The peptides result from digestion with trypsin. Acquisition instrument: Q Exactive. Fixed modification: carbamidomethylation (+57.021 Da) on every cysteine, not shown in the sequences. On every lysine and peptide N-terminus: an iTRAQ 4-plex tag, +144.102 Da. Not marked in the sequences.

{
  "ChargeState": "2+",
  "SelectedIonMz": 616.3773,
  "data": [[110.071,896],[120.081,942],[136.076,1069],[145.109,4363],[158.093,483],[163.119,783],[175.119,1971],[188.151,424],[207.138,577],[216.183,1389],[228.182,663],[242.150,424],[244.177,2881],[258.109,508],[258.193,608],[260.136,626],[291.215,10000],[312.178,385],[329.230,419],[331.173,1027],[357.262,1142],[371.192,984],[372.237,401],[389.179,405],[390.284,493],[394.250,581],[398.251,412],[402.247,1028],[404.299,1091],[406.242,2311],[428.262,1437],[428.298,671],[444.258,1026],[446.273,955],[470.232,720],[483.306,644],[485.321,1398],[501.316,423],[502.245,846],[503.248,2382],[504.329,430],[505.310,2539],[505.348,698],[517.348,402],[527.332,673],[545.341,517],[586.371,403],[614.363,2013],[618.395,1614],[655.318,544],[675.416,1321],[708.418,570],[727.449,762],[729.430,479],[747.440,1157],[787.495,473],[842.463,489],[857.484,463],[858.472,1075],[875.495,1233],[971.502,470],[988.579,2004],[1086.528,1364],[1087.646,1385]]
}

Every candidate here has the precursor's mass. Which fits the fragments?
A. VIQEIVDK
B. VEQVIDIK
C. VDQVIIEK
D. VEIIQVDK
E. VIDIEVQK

Selected: A, VIQEIVDK. Matched b and y ions by option: 12 for A, 4 for B, 3 for C, 6 for D and 5 for E.

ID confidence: 99%
Peak annotations: 291.215 -> y1+, 406.242 -> y2+, 505.310 -> y3+, 618.395 -> y4+, 747.440 -> y5+, 875.495 -> y6+, 988.579 -> y7+, 244.177 -> b1+, 357.262 -> b2+, 485.321 -> b3+, 614.363 -> b4+, 727.449 -> b5+, 729.430 -> y5-H2O+, 857.484 -> y6-H2O+, 858.472 -> y6-NH3+, 216.183 -> a1+, 586.371 -> a4+, 242.150 -> internal IQ, 258.109 -> internal QE, 371.192 -> internal IQE, 145.109 -> tag ion